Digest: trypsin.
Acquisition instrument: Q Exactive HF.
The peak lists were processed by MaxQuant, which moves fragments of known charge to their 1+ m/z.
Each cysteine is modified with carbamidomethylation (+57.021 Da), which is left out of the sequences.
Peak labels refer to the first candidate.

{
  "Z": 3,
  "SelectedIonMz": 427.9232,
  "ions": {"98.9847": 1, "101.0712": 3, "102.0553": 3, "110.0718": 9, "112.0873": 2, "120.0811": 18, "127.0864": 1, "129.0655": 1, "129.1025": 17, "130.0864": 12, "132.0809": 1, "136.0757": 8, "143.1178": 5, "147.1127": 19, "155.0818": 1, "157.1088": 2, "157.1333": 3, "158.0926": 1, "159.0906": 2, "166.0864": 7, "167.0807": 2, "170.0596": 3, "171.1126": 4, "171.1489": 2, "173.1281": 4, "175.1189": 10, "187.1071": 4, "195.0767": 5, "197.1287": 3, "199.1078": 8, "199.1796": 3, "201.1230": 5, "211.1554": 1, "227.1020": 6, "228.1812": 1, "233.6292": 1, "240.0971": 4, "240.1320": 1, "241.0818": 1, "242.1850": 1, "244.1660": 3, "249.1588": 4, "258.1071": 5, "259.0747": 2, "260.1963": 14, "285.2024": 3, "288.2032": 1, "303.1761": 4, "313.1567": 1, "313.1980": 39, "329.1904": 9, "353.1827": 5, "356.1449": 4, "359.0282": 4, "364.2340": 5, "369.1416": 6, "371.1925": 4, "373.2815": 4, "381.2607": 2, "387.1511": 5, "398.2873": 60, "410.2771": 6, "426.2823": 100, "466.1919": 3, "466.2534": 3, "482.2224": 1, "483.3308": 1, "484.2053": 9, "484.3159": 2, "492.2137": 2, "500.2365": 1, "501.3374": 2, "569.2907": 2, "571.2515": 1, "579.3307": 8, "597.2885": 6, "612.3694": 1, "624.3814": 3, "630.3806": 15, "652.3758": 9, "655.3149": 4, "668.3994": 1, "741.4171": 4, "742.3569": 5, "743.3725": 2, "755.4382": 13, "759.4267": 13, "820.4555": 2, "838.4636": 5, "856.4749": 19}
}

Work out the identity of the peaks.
[(147.1127, "y1+ +K"), (260.1963, "y2+ +L"), (373.2815, "y3+ +I"), (501.3374, "y4+ +Q"), (630.3806, "y5+ +E"), (759.4267, "y6+ +E"), (856.4749, "y7+ +P"), (313.1980, "b3+ +RVG"), (426.2823, "b4+ +L"), (652.3758, "b6+ +PE"), (129.1025, "y1-H2O+"), (130.0864, "y1-NH3+"), (242.1850, "y2-H2O+"), (483.3308, "y4-H2O+"), (484.3159, "y4-NH3+"), (612.3694, "y5-H2O+"), (741.4171, "y6-H2O+"), (838.4636, "y7-H2O+"), (228.1812, "a2+"), (285.2024, "a3+"), (398.2873, "a4+"), (624.3814, "a6+"), (143.1178, "internal GL-CO"), (171.1126, "internal GL"), (199.1078, "internal PE-CO"), (227.1020, "internal PE"), (240.0971, "internal EQ-H2O"), (258.1071, "internal EQ"), (353.1827, "internal EQI-H2O"), (356.1449, "internal PEE"), (369.1416, "internal EEQ-H2O"), (371.1925, "internal EQI"), (387.1511, "internal EEQ"), (484.2053, "internal PEEQ"), (500.2365, "internal EEQI"), (597.2885, "internal PEEQI"), (101.0712, "imm. Q"), (102.0553, "imm. E"), (112.0873, "imm. R-NH3")]

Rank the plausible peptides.
RVGLPEEQILK
Conf.: confident, 99%

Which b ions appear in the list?
b3, b4 and b6.

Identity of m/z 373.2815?
The peak at m/z 373.2815 is the ion y3+, which here means the last 3 residues (ILK), charge 1+.

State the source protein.
Saccharopine dehydrogenase [NAD(+), L-lysine-forming] (BJF96_g688, A0AA44WRS4), residues 241 to 251; number of other genes with the same peptide: 1.